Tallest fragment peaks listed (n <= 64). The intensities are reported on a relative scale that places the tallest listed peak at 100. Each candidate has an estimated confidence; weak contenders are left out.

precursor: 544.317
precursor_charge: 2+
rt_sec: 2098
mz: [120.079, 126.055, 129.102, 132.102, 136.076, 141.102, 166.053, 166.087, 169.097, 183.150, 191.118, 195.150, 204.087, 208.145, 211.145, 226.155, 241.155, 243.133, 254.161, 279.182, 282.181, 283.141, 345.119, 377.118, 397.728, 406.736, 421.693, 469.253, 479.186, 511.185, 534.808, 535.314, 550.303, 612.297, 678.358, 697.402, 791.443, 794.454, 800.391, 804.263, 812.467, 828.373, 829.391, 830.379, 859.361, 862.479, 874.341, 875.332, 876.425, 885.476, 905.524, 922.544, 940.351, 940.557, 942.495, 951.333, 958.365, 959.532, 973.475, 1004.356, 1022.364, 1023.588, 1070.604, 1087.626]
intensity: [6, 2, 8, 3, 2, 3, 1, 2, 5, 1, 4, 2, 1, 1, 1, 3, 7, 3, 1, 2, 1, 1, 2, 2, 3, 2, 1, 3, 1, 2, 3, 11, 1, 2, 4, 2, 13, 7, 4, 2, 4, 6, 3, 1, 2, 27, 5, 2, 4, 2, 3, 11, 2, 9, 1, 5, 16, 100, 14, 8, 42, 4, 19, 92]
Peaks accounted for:
m/z 166.087: y1 +F
m/z 550.303: y4 +RLD
m/z 678.358: y5 +Q
m/z 791.443: y6 +L
m/z 862.479: y7 +A
m/z 959.532: y8 +P
m/z 226.155: b2 +KP
m/z 922.544: b8
m/z 208.145: b2-H2O
m/z 279.182: b3-H2O
m/z 905.524: b8-NH3
m/z 535.314: p-H2O++
m/z 1087.626: p
m/z 282.181: int(PAL)
m/z 120.079: F immonium
Match: KPALQRLDF
Probability correct: 0.99
Runners-up: none found
Elemental formula: C50H82N14O13
Monoisotopic mass: 1086.6186 Da
Bond coverage: 6 of 8
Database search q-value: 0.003
Protein: Reticulophagy regulator 3 (RETREG3, Q86VR2)
Residues: 220-228
Organism: Homo sapiens
Neutral mass: 1086.619 Da
Residues the ladder does not order: R6-D8

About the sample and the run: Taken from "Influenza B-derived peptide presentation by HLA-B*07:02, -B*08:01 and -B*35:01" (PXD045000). The analysed material came from Homo sapiens. Cryomilled cell lysis, HLA-I immunoaffinity purification with W6/32, acid elution, RP-HPLC fractionation pooled into 9 pools, iRT peptides spiked; DDA LC-MS/MS on Q Exactive Plus. Conditions of this sample: strain: C1R.B*07:02; material: B-lymphoblastoid cells; genotype: transfected with HLA-B*07:02; treatment: uninfected; extract: HLA class I peptides immunopurified with W6/32 antibody; fraction: pool 9. Keep in mind that nobody digested this sample with a protease before measuring it.